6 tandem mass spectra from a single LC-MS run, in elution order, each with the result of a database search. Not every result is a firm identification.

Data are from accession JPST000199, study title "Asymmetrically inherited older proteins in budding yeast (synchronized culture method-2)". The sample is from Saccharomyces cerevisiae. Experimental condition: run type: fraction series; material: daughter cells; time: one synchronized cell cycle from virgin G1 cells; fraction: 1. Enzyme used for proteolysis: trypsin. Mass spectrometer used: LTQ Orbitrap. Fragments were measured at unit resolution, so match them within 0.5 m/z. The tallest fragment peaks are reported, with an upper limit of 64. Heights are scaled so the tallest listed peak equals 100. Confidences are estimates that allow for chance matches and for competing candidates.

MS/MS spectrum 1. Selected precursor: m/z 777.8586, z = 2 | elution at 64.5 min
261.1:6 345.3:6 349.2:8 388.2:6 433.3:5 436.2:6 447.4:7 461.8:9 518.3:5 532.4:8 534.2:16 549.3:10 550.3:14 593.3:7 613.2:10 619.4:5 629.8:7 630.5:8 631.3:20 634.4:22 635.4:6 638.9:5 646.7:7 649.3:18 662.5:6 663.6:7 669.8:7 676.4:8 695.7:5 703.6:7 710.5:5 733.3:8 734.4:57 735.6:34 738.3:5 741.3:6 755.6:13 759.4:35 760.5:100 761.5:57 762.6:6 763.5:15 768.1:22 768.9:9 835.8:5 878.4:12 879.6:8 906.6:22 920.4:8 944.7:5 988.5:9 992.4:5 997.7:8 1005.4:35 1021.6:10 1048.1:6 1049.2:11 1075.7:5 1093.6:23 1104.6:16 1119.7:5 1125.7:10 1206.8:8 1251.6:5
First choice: DTSFVVNEESWNK
Confidence: very high
Peak annotations: {"y2": 261.1, "y3": 447.4, "y4": 534.2, "y7": 906.6, "y8": 1005.4, "y9": 1104.6, "y10": 1251.6, "y11++": 669.8, "b5": 550.3, "b6": 649.3, "b7": 763.5, "b9": 1021.6, "y8-NH3": 988.5, "b4-H2O": 433.3, "b5-H2O": 532.4, "b6-H2O": 631.3}

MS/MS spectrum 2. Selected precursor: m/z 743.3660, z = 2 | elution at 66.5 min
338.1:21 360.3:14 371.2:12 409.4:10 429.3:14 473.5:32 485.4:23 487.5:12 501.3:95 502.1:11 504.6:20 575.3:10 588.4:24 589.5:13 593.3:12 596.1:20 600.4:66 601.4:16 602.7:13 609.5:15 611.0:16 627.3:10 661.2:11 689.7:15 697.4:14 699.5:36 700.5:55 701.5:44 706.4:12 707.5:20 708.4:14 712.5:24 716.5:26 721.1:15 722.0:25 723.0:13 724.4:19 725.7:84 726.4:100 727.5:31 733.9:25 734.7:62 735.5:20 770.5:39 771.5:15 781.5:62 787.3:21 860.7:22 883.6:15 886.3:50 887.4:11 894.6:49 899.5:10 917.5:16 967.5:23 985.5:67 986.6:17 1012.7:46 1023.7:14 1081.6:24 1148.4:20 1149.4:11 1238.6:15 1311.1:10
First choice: DTEQEIAVVYYR
Confidence: very high
Peak annotations: {"y3": 501.3, "y4": 600.4, "y5": 699.5, "y6": 770.5, "y7": 883.6, "y8": 1012.7, "b6": 716.5, "b7": 787.3, "b9": 985.5, "b9-H2O": 967.5, "a5": 575.3, "parent-H2O++": 734.7, "y3 M+1": 502.1, "y4 M+1": 601.4, "y6 M+1": 771.5, "b9 M+1": 986.6}

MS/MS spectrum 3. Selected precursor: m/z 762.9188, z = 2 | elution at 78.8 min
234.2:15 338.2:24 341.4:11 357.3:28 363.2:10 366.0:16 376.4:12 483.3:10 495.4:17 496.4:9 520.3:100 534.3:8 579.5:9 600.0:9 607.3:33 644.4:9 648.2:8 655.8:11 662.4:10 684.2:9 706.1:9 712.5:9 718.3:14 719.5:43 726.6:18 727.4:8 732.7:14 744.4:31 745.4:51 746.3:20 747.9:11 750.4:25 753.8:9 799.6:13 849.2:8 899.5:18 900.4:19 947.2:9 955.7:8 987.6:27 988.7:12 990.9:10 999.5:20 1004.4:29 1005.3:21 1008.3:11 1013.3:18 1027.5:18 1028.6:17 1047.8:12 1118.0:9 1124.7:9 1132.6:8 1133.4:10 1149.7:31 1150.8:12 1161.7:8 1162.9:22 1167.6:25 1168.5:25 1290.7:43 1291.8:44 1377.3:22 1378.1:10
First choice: no confident match

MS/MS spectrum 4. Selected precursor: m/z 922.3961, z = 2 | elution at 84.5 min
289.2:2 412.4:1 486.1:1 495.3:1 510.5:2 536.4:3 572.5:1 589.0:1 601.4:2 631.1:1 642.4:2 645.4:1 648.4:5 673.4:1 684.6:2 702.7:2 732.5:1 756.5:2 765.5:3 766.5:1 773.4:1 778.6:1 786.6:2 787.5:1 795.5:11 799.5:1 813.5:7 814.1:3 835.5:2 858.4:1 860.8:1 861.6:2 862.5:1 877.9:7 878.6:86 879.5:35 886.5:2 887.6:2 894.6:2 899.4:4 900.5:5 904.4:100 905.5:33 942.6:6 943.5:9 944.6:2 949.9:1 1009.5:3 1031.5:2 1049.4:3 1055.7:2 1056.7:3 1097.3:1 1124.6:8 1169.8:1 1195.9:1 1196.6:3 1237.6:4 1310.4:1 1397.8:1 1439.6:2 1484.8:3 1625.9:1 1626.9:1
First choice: MDISC[Carbamidomethyl]IDDVFNENSGK
Confidence: high
Peak annotations: {"y6": 648.4, "y7": 795.5, "y9": 1009.5, "y10": 1124.6, "y11": 1237.6, "y13": 1484.8, "b9": 1049.4, "b10": 1196.6, "b12": 1439.6, "b9-H2O": 1031.5}

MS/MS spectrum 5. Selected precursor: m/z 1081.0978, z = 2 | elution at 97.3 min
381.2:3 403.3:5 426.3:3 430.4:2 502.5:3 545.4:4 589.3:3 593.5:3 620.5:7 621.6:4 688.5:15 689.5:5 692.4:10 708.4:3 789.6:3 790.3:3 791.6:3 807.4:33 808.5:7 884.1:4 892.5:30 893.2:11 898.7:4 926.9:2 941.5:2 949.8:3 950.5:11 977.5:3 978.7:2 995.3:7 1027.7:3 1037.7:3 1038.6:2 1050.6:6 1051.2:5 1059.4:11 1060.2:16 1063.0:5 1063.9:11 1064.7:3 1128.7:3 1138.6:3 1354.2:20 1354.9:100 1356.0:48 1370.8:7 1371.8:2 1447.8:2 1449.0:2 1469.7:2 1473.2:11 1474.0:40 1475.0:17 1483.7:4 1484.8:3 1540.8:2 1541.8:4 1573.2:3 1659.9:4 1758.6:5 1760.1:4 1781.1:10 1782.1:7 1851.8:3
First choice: not identified

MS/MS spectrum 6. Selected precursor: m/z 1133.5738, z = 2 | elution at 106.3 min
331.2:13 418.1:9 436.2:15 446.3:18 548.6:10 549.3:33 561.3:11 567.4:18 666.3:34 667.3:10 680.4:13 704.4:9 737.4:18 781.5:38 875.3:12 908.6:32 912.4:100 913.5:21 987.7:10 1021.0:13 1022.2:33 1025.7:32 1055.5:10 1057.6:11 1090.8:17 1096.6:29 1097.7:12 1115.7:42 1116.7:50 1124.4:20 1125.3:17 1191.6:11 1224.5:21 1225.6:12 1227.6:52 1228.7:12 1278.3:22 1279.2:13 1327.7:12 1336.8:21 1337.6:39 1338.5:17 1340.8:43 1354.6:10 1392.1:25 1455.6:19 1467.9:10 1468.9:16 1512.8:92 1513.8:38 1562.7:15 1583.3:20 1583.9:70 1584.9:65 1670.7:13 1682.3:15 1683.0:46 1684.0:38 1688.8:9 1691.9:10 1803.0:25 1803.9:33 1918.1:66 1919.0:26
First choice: no reliable match